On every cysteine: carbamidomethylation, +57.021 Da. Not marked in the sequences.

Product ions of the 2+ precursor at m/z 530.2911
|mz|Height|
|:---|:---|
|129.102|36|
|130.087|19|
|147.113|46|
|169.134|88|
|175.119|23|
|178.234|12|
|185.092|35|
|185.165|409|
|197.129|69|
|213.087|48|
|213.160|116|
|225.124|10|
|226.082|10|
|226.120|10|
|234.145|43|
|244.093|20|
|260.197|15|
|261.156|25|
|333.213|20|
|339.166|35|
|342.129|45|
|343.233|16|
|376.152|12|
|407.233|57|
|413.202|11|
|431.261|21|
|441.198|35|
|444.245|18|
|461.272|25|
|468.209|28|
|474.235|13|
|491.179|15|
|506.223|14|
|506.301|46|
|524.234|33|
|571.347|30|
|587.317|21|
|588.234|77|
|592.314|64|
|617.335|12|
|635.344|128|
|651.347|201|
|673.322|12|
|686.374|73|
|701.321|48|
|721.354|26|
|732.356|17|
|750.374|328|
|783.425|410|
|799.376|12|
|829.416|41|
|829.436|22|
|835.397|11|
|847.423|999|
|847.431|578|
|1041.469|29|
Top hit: LVPDEVM(+15.99)IK
Certainty: confident, 99%
PTMs: oxidation on M7; Monoisotopic mass: 1058.5682 Da; Mass error: -0.5 ppm; Bonds covered: 7 of 8; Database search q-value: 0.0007; Protein's organism: Trichoplusia ni; Neutral mass: 1058.568 Da; Residues the ladder does not order: L1-V2
Annotation: y1-H2O 129.102 | y1-NH3 130.087 | y1 147.113 | int VP-CO 169.134 | int PD-CO 185.092 | a2 185.165 | int VP 197.129 | int PD 213.087 | b2 213.160 | y2 260.197 | int PDE 342.129 | y3-CH4SO 343.233 | int EVM(+15.99) 376.152 | y3 407.233 | int VPDE 441.198 | int DEVM(+15.99) 491.179 | y4 506.301 | y5-CH4SO 571.347 | int PDEVM(+15.99) 588.234 | y5-H2O 617.335 | y5 635.344 | y6-CH4SO 686.374 | int PDEVM(+15.99)I 701.321 | y6-H2O 732.356 | y6 750.374 | y7-CH4SO 783.425 | y7-H2O 829.416 | y7 847.423

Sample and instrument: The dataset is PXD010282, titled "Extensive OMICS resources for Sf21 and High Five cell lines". The study covers Spodoptera frugiperda and Trichoplusia ni. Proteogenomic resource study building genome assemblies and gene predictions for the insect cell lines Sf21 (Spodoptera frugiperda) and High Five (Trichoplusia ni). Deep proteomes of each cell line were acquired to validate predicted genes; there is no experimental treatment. Sample details: strain: High Five; material: cells; extract: tryptic peptides, high pH reversed-phase prefractionated; method: MaxQuant Andromeda peak list, HCD FTMS. The proteins were cleaved with trypsin. Charge deconvolution was applied to those fragments whose charge was readable.